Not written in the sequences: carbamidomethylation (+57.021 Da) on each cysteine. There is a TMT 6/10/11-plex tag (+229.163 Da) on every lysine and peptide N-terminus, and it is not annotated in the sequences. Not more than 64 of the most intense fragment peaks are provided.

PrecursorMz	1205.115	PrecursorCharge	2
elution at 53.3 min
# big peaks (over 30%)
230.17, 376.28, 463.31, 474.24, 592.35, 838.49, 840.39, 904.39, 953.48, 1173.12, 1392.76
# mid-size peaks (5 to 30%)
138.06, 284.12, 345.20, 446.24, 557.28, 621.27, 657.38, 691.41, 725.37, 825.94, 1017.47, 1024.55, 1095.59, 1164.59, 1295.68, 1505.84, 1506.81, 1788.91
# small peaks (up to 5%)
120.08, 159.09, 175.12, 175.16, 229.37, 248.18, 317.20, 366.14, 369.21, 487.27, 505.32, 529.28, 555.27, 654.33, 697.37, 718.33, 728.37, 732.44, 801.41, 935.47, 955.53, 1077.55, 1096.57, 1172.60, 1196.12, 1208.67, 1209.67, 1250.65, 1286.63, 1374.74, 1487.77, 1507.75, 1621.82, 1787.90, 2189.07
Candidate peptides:
#1 DEM[+15.9949]PADLPSLAADFVESK	very strong, 99%
Modified residues: oxidation on M3
Molecular formula: C100[13C]8H171N21[15N]2O36S
Calculated mass: 2408.2187 Da
Matched intensity: 81%
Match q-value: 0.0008
Source protein: Albumin (ALB, P02768)
Taxon: Homo sapiens
Precursor neutral mass: 2408.215 Da
Specificity: one end was not made by the enzyme
Stretches of unproven order: A5-D6, P8-S9, A12-D13
Identified fragments: 120.08 (imm(F)), 230.17 (tag ion), 284.12 (int PAD), 317.20 (a1), 345.20 (b1), 369.21 (int PSLA), 376.28 (y1), 446.24 (a2), 463.31 (y2), 474.24 (b2), 557.28 (b3-CH4SO), 592.35 (y3), 621.27 (b3), 654.33 (b4-CH4SO), 691.41 (y4), 718.33 (b4), 725.37 (b5-CH4SO), 838.49 (y5), 840.39 (b6-CH4SO), 904.39 (b6), 1017.47 (b7), 1024.55 (y7), 1095.59 (y8), 1173.12 (prec-CH4SO^2), 1196.12 (prec-H2O^2), 1208.67 (y9), 1250.65 (b10-CH4SO), 1374.74 (y11-H2O), 1392.76 (y11), 1505.84 (y12), 1507.75 (b13-CH4SO)

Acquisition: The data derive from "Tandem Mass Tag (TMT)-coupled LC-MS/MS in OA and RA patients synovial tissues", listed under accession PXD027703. Taxon: Homo sapiens. Synovial tissue lysed in SDT buffer (SDS, Tris, DTT), trypsin digestion, TMT labelling, high pH reversed-phase fractionation into fractions, LC-MS/MS on Q Exactive. The proteins were cleaved with trypsin. Spectra from Q Exactive, fragmentation method HCD.